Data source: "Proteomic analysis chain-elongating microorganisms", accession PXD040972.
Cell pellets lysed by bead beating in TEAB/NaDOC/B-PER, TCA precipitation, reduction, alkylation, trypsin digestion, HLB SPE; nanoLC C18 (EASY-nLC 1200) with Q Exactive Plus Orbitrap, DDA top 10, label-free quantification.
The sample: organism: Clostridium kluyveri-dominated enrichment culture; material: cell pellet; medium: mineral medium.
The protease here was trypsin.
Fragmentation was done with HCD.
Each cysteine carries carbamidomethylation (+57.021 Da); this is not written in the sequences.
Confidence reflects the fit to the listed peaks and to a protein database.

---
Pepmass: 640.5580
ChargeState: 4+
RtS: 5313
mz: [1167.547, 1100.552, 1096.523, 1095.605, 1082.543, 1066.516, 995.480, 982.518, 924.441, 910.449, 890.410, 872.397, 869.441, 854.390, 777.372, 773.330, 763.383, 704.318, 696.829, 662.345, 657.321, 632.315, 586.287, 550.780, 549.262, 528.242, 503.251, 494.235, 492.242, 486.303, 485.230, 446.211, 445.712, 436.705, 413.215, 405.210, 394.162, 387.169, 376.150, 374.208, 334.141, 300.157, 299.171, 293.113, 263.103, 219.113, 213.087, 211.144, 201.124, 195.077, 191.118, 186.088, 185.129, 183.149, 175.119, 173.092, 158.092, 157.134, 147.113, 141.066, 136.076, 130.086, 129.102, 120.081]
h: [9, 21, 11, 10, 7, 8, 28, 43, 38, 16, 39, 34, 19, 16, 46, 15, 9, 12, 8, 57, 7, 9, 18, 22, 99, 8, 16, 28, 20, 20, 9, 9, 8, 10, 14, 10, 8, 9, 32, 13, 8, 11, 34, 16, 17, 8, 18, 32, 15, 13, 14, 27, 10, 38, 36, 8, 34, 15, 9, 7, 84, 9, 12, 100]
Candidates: {"EHNHSVSVPIYETAAFDLGSTER": "99%"}
Formula: C111H167N31O39; Calculated mass: 2558.2037 Da; Error: -0.3 ppm; Matched intensity: 73%; Bond coverage: 15 of 22; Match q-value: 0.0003; Measured neutral mass: 2558.203 Da
What each peak is:
120.081 → imm. F
549.262 → y5
136.076 → imm. Y
662.345 → y6
777.372 → y7
890.410 → b8
183.149 → int. PI-CO
924.441 → y8
175.119 → y1
872.397 → b8-H2O
158.092 → y1-NH3
376.150 → int. YET-H2O
211.144 → int. PI
995.480 → y9
494.235 → b9^2
550.780 → b10^2
1100.552 → b10
492.242 → y4
263.103 → int. FD
293.113 → int. YE
503.251 → int. PIYE
773.330 → b7-H2O
191.118 → int. AF-CO
374.208 → int. PIY
704.318 → b6
436.705 → b8-H2O^2
405.210 → y3
632.315 → b11^2
485.230 → b9-H2O^2
1167.547 → y11
387.169 → b7-H2O^2
1066.516 → y10
334.141 → int. AFD
173.092 → int. TA
394.162 → int. YET
696.829 → b12^2
219.113 → int. AF
445.712 → b8^2
1082.543 → b10-H2O